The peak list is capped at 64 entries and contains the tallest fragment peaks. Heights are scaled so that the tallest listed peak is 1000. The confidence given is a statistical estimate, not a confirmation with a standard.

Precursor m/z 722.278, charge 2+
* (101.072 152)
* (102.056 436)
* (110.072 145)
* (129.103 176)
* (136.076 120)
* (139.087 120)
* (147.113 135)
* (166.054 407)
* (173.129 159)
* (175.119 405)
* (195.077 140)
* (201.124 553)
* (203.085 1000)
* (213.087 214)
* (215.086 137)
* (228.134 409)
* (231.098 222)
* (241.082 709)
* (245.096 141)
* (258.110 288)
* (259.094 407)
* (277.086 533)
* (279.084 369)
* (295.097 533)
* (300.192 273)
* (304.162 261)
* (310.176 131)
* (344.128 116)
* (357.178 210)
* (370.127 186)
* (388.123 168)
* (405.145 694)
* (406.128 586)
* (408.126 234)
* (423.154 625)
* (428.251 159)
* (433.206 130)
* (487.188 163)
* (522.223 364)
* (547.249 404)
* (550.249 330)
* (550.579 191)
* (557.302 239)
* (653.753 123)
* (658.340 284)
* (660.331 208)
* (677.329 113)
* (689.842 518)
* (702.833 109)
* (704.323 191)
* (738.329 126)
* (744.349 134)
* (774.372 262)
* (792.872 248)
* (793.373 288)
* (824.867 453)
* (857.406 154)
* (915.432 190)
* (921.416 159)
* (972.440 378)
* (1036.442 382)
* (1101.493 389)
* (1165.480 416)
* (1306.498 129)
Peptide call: M[Oxidation]MEDM[Oxidation]NLNEER
Confidence: 65%
Lower-ranked matches: MM[Oxidation]EDM[Oxidation]NLNEER - 35%
Same sequence; the site is what is uncertain.
Annotation (first sequence):
ion	m/z
imm(E)	102.056
y1	175.119
b2-64	215.086
b2	279.084
y2	304.162
b3-64	344.128
b3	408.126
y3	433.206
y4	547.249
y5	660.331
y6	774.372
y7	921.416
y8-64	972.440
y8	1036.442
y9	1165.480

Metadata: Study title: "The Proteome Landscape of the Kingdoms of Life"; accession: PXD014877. Experimental condition: organism: Gallus gallus; fraction: high-pH fraction 7. enzyme=trypsin. Recorded with HCD fragmentation (instrument: Q Exactive).